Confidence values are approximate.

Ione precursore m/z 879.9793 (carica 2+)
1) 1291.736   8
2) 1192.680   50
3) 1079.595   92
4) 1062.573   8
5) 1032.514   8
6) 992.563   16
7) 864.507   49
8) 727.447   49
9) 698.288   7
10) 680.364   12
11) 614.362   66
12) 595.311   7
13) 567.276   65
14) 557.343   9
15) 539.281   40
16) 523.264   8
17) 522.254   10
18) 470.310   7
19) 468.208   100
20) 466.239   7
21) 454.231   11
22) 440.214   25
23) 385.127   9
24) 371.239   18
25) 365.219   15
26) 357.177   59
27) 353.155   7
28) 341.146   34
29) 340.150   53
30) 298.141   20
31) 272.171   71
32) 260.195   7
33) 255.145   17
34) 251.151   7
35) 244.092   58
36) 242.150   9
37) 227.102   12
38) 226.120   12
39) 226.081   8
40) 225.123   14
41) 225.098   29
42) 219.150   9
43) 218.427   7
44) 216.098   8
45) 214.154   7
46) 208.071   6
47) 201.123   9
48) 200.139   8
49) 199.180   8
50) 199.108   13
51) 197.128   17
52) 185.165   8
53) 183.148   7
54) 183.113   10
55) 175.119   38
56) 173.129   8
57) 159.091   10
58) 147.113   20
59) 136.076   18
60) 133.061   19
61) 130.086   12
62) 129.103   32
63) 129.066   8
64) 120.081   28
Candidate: (-17.03)-QLDQVISQHLGSVVPR (0.99)
Elemental formula: C77H127N23O24 | Monoisotopic mass: 1757.9424 Da | Precursor error: +0.9 ppm | Share of listed intensity explained: 71% | Cleavages seen: 14 of 15 | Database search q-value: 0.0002 | Protein match: EDC4-like protein pdc1 beta-propeller domain-containing protein (KXV57_001814, A0A9P8NCC5) | Protein positions: 1221-1236 | Neutral mass: 1757.944 Da | Residues whose order the peaks leave open: Q1-L2
Peak assignments: int. IS-CO 173.129, y1 175.119, int. IS-H2O 183.113, a2 197.128, int. IS 201.123, int. SQ 216.098, b2 225.123, int. DQ 244.092, int. HL 251.151, y2-NH3 255.145, y2 272.171, b3 340.150, int. SQH 353.155, int. LDQ 357.177, y3 371.239, a4 440.214, int. ISQH 466.239, b4 468.208, y4 470.310, a5 539.281, y5 557.343, b5 567.276, y6 614.362, b6 680.364, y7 727.447, y8 864.507, y9 992.563, b9 1032.514, y10-NH3 1062.573, y10 1079.595, y11 1192.680, y12 1291.736

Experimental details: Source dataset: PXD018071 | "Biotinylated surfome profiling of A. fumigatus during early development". The material is from Aspergillus fumigatus CEA10. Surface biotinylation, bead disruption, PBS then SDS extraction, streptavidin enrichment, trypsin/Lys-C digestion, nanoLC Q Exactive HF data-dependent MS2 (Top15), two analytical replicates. Recorded for this sample: strain: CEA10; extract: SDS buffer extract. Cleaved with trypsin. Spectra were acquired on Q Exactive HF.